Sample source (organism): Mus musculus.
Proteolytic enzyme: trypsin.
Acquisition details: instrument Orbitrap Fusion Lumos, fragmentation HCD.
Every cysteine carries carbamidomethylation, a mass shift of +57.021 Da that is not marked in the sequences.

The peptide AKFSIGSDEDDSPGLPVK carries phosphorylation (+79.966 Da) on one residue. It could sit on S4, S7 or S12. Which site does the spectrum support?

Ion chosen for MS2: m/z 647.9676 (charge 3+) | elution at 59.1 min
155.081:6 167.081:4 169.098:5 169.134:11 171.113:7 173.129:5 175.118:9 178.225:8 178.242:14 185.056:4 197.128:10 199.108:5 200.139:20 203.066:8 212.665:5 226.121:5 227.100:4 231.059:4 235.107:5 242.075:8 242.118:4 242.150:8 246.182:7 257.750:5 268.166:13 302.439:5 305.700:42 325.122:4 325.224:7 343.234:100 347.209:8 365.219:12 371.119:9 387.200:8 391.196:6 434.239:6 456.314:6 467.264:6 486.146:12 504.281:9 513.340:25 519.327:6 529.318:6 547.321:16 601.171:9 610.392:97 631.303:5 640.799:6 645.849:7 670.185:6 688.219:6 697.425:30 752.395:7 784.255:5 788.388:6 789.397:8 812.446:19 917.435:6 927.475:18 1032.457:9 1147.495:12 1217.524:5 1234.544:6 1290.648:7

AKFSIGS(+79.97)DEDDSPGLPVK, modified at S7. b4 at 434.239 and b5 at 547.321 will fit S7 but will not fit S4. Modification at S7 explains y7 at 697.425, y8 at 812.446 and y9 at 927.475; modification at S12 does not.

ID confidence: 98%
Annotated peaks: 246.182 [y2]; 343.234 [y3]; 456.314 [y4]; 513.340 [y5]; 610.392 [y6]; 305.700 [y6^2]; 697.425 [y7]; 812.446 [y8]; 927.475 [y9]; 200.139 [b2]; 347.209 [b3]; 434.239 [b4]; 547.321 [b5]; 325.224 [y3-H2O]; 529.318 [b5-H2O]; 788.388 [b8-H3PO4]; 917.435 [b9-H3PO4]; 1032.457 [b10-H3PO4]; 1147.495 [b11-H3PO4]; 519.327 [a5]; 155.081 [int PG]; 169.134 [int PV-CO]; 171.113 [int IG]; 185.056 [int DS-H2O]; 197.128 [int PV]; 203.066 [int DS]; 231.059 [int DD]; 235.107 [int FS]; 268.166 [int PGL]; 365.219 [int PGLP]